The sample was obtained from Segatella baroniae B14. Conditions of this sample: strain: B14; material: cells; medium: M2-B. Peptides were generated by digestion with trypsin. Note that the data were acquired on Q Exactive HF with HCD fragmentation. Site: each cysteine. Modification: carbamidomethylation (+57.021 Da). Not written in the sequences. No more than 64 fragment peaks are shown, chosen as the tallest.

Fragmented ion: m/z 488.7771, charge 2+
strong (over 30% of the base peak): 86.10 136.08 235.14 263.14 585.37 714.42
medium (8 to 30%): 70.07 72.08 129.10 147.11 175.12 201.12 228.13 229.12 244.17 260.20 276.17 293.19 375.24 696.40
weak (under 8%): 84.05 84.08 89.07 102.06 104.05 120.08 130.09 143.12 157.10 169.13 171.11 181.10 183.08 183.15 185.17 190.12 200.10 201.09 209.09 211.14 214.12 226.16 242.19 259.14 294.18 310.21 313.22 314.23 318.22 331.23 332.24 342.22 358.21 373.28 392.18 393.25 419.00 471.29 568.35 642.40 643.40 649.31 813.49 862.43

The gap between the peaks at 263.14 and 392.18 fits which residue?
That is a gap of 129.04, so it matches glutamate (E) (residue mass 129.04).

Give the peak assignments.
175.12 → y1
276.17 → y2
375.24 → y3
585.37 → y5
293.19 → y5²⁺
714.42 → y6
813.49 → y7
263.14 → b2
392.18 → b3
259.14 → y2-NH3
358.21 → y3-NH3
471.29 → y4-NH3
568.35 → y5-NH3
696.40 → y6-H2O
235.14 → a2
183.15 → PL-CO internal
201.12 → VT internal
211.14 → PL internal
229.12 → VE internal
310.21 → PLV internal
70.07 → immonium P
72.08 → immonium V
84.05 → immonium E-H2O
86.10 → immonium L/I
102.06 → immonium E
136.08 → immonium Y

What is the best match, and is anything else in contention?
{"YVEPLVTR": "99%"}

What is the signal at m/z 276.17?
Ion y2 is the peak at m/z 276.17: the last 2 residues (TR), charge 1+.